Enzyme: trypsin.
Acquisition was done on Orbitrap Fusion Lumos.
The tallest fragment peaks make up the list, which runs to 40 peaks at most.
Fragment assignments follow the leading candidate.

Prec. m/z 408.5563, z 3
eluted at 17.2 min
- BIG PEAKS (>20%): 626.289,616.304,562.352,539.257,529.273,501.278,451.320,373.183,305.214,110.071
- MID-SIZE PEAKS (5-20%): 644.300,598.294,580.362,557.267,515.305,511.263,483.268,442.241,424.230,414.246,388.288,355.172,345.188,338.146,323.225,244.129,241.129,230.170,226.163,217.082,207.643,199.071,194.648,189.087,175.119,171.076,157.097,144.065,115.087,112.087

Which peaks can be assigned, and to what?
- y1, 451.320
- y1++, 226.163
- y2, 580.362
- b2, 217.082
- b3, 373.183
- b5, 557.267
- b6, 644.300
- y2-H2O, 562.352
- b2-H2O, 199.071
- b3-H2O, 355.172
- b5-H2O, 539.257
- b6-H2O, 626.289
- a2, 189.087
- a3, 345.188
- a5, 529.273
- a6, 616.304
- TRPS internal, 442.241
- R-NH3 immonium, 112.087
- tag ion, 305.214

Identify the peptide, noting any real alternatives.
DTRPSSEK(+304.21), very strong, 98%

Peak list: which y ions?
y1 and y2.